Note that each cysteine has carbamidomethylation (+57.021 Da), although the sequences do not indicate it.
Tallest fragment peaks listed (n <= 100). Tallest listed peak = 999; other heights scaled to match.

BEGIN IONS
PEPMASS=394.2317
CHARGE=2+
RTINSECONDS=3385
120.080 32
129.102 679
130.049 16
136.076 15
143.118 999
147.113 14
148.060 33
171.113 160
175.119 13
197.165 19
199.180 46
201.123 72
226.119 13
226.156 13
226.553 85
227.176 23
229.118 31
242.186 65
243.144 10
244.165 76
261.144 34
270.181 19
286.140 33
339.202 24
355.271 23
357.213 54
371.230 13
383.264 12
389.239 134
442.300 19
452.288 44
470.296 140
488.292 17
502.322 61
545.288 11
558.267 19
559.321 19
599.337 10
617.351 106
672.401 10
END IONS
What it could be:
1) GLDIKIE (confidence 0.98)
Modifications: none
Molecular formula: C35H62N8O12
Bonds covered: 5 of 6
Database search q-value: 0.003
Organism: Fervidobacterium changbaicum
Measured neutral mass: 786.449 Da
Termini: one end was not made by the enzyme
Residues the ladder does not order: G1-L2
Peaks accounted for:
148.060,y1
261.144,y2
389.239,y3
502.322,y4
617.351,y5
171.113,b2
286.140,b3
130.049,y1-H2O
371.230,y3-H2O
599.337,y5-H2O
143.118,a2
201.123,int. LD-CO
229.118,int. LD
242.186,int. IK
355.271,int. IKI
357.213,int. DIK
470.296,int. LDIK

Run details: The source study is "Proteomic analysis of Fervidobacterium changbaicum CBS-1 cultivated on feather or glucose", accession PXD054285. Derived from Fervidobacterium changbaicum. Sample conditions: strain: CBS-1; genome: CP026721. Digestion was done with trypsin. What were the spectra measured on? Orbitrap Exploris 480.